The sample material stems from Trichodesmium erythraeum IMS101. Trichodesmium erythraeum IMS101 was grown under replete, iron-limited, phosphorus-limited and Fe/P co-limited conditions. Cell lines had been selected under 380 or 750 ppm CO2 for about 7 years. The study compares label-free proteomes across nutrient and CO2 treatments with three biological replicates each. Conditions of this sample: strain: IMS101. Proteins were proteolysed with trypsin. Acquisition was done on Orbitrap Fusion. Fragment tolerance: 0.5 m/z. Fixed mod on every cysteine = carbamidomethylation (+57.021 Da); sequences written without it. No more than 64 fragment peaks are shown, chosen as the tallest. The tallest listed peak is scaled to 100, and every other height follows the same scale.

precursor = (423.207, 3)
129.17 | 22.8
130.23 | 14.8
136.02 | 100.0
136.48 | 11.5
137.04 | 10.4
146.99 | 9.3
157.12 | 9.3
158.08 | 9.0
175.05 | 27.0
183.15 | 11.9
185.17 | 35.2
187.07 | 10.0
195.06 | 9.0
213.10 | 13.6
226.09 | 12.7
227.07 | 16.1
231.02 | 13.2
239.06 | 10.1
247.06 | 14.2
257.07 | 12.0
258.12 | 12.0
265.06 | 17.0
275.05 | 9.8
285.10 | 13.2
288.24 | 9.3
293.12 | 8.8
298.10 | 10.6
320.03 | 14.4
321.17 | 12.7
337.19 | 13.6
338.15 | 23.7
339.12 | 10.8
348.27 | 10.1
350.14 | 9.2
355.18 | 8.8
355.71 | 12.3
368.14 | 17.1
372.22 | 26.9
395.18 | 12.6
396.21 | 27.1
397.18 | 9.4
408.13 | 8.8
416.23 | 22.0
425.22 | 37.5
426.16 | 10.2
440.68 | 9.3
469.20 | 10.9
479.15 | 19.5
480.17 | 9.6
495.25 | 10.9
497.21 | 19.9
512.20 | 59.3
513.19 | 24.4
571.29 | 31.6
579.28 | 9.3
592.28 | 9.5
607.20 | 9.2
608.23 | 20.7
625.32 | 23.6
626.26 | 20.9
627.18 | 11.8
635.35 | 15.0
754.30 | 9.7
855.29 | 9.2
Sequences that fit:
1) QFHTEISSYR: secure, 99%
Monoisotopic mass: 1266.5993 Da | Matched intensity: 36% | Protein: SxtJ (Tery_1684, Q114W9) | Position in protein: 113-122 | Protein's organism: Trichodesmium erythraeum | Order not shown by the fragments: Q1-H3
Ions assigned: imm Y (136.02), y1-H2O (157.12), y1 (175.05), b2-H2O or b4^2 (258.12), y2 (338.15), b3-H2O (395.18), y3-NH3 (408.13), y3 (425.22), y3 isotope (426.16), b4-NH3 or y8^2 (497.21), y4 (512.20), y4 isotope (513.19), y5 (625.32), y6 (754.30), y7 (855.29)